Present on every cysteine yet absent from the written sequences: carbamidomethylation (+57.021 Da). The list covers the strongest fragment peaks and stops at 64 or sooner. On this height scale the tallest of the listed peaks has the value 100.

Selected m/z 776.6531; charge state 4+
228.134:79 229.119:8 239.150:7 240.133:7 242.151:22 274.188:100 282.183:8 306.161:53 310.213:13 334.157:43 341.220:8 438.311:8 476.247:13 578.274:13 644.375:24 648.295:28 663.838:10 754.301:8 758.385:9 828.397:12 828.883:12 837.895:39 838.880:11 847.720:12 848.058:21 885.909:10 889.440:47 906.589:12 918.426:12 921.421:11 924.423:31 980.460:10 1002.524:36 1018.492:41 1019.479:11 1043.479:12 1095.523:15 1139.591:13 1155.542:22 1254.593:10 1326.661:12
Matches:
- VQLQKPLVLNEADNTDWHLLQGDSDVR (0.90)
Modifications: none | Formula: C135H215N39O45 | Calculated mass: 3102.5734 Da | Error: +3.2 ppm | Explained intensity: 47% | Backbone bonds with an ion: 12 of 26 | Species: Mus musculus | Order not shown by the fragments: V1-Q2, Q4-V8, L9-E11, N14-W17, L20-Q21, G22-D23, S24-D25, V26-R27
Marked peaks:
228.134 79 b2
229.119 8 n/a
239.150 7 n/a
240.133 7 n/a
242.151 22 internal-QL
274.188 100 y2
282.183 8 n/a
306.161 53 n/a
310.213 13 internal-PLV
334.157 43 n/a
341.220 8 b3
438.311 8 internal-KPLV
476.247 13 y4
578.274 13 n/a
644.375 24 n/a
648.295 28 y6
663.838 10 n/a
754.301 8 n/a
758.385 9 n/a
828.397 12 y14++
828.883 12 n/a
837.895 39 n/a
838.880 11 n/a
847.720 12 n/a
848.058 21 n/a
885.909 10 y15++
889.440 47 y8
906.589 12 b8
918.426 12 n/a
921.421 11 y16++
924.423 31 n/a
980.460 10 n/a
1002.524 36 y9
1018.492 41 n/a
1019.479 11 n/a
1043.479 12 n/a
1095.523 15 n/a
1139.591 13 y10
1155.542 22 n/a
1254.593 10 n/a
1326.661 12 n/a

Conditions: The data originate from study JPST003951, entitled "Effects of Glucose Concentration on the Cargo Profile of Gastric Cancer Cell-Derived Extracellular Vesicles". Derived from Mus musculus. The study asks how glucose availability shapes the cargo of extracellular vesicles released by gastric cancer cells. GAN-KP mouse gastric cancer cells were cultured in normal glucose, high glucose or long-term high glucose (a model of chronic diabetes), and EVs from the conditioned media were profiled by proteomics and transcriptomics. Sample details: strain: GAN-KP gastric cancer cells; material: extracellular vesicles from conditioned medium. The peptides come from proteins digested with trypsin. The experiment used Q Exactive as its mass spectrometer.